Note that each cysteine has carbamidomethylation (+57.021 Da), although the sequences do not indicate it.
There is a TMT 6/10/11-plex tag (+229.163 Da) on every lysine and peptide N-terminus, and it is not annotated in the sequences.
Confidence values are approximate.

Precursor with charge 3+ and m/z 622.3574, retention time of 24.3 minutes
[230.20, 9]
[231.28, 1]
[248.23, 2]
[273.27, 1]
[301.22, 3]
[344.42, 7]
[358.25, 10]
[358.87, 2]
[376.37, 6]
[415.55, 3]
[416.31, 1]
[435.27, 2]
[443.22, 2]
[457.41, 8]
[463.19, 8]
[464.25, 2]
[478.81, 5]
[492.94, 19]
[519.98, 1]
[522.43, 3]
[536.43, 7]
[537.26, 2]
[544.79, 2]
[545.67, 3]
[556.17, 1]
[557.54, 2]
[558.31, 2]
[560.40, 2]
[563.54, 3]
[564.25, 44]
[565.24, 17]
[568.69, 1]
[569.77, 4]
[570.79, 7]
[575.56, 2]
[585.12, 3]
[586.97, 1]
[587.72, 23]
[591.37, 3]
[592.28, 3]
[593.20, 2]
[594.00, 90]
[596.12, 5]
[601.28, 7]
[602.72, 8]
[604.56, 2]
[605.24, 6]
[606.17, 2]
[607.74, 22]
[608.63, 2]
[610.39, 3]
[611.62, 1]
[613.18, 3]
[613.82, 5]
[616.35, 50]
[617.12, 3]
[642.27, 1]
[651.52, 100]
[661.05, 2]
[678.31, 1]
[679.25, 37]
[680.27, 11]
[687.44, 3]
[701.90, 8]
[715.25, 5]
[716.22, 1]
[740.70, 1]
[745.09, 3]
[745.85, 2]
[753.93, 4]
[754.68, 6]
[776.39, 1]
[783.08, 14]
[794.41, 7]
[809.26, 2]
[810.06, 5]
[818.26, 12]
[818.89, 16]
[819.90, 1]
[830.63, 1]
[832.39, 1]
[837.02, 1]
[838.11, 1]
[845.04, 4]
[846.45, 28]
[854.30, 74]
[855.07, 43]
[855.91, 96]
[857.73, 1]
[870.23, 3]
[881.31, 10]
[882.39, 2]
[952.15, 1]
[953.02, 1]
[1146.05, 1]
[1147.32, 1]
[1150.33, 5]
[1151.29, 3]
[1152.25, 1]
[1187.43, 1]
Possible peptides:
1. AGKPTASDDTSK (0.99)
Modified residues: only the fixed ones
Formula: C71[13C]12H140N17[15N]3O27
Explained intensity: 46%
Backbone bonds with an ion: 8 of 11
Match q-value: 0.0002
Order not fixed by the main ion series: G2-K3, P4-T5, S11-K12
Fragment assignments: b1 at 301.22, b5 2+ at 457.41, y2 at 463.19, y2 M+1 at 464.25, b6 2+ at 492.94, b7 2+ at 536.43, y3 at 564.25, y3 M+1 at 565.24, b8 2+ at 594.00, p-H2O 3+ at 616.35, b9 2+ at 651.52, y4 at 679.25, y4 M+1 at 680.27, a3 at 687.44, b10 2+ at 701.90, b3 at 715.25, b3 M+1 at 716.22, y11 2+ at 783.08, y6 at 881.31, y6 M+1 at 882.39

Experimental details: Organism: Mus musculus. The protease here was trypsin. These are CID spectra. The fragment scans are low resolution (about ±0.5 m/z).